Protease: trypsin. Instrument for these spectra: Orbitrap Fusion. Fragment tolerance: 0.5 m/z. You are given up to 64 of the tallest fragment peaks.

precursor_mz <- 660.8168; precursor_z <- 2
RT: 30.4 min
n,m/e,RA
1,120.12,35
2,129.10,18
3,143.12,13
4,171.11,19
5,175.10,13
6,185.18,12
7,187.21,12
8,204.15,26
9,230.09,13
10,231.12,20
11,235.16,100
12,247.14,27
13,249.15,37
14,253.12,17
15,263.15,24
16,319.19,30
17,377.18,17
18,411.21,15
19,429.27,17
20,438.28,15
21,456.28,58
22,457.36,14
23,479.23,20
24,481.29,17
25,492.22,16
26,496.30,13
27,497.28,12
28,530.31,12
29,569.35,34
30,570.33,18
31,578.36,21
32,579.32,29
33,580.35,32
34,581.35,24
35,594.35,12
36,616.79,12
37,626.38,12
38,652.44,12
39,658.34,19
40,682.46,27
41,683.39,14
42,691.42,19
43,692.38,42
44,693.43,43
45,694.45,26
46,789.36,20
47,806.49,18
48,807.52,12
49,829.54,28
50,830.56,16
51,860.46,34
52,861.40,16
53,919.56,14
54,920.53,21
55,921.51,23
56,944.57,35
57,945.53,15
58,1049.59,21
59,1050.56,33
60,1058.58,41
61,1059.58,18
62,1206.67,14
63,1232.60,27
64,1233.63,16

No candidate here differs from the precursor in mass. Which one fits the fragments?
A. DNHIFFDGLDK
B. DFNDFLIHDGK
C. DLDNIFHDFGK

Choice B (DFNDFLIHDGK).

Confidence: secure
Fragment assignments: 120.12 = Imm-F; 129.10 = y1-H2O; 204.15 = y2; 235.16 = a2; 263.15 = b2; 319.19 = y3; 377.18 = b3; 438.28 = y4-H2O; 456.28 = y4; 457.36 = y4 iso1; 492.22 = b4; 569.35 = y5; 682.46 = y6; 683.39 = y6 iso1; 829.54 = y7; 830.56 = y7 iso1; 944.57 = y8; 945.53 = y8 iso1; 1058.58 = y9; 1059.58 = y9 iso1